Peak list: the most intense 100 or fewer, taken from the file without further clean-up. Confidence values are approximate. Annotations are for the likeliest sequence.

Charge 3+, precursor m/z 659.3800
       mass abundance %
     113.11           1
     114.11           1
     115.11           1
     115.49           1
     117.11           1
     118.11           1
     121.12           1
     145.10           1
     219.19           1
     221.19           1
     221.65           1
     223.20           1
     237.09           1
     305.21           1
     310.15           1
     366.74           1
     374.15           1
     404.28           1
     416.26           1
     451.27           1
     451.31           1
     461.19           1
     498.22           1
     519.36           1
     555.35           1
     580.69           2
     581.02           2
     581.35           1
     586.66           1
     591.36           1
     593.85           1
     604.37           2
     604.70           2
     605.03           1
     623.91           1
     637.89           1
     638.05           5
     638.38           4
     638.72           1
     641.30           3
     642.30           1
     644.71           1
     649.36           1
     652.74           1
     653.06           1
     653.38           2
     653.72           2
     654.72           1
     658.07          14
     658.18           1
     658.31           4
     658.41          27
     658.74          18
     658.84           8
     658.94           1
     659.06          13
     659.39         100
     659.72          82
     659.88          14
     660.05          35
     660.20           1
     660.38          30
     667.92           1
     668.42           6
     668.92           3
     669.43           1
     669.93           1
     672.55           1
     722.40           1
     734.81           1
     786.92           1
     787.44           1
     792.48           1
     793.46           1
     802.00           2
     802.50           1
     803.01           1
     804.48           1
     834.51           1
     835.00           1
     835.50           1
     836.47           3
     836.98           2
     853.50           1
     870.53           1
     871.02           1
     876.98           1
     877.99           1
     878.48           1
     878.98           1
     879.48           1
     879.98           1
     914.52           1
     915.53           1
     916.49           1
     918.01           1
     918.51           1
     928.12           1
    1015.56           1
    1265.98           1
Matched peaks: {"237.09": "y2", "374.15": "y3", "641.30": "y6", "593.85": "y8++", "786.92": "y12++", "404.28": "b1", "668.42": "b7++", "802.00": "b10++", "870.53": "b11++", "638.05": "precursor-CH4SO+++", "653.38": "precursor-H2O+++", "659.39": "precursor+++", "305.21": "cleaved tag", "113.11": "tag reporter", "114.11": "tag reporter", "115.11": "tag reporter", "117.11": "tag reporter", "118.11": "tag reporter", "121.12": "tag reporter", "638.38": "precursor-CH4SO+++ iso1", "638.72": "precursor-CH4SO+++ iso2", "642.30": "y6 iso1", "653.72": "precursor-H2O+++ iso1", "659.72": "precursor+++ iso1", "660.05": "precursor+++ iso2", "668.92": "b7++ iso1", "669.43": "b7++ iso2", "669.93": "b7++ iso3"}
Peptide call: [iTRAQ8plex]-VETGVIK[iTRAQ8plex]PGIHAM[Oxidation]
P(correct): 0.95
Elemental formula: C74[13C]14H150N22[15N]2O24S | Intensity explained: 60% | Organism: Phaeodactylum tricornutum | Peptide ends: one end was not made by the enzyme | Stretches of unproven order: E2-V5, I6-K7, P8-I10, A12-M13

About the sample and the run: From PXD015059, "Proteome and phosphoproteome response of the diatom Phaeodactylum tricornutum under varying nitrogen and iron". Source organism: Phaeodactylum tricornutum. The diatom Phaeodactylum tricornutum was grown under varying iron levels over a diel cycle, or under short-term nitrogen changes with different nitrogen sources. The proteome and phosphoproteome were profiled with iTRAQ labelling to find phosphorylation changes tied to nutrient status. Sample conditions: material: cells. The digesting enzyme was trypsin. The instrument used was LTQ Orbitrap Velos.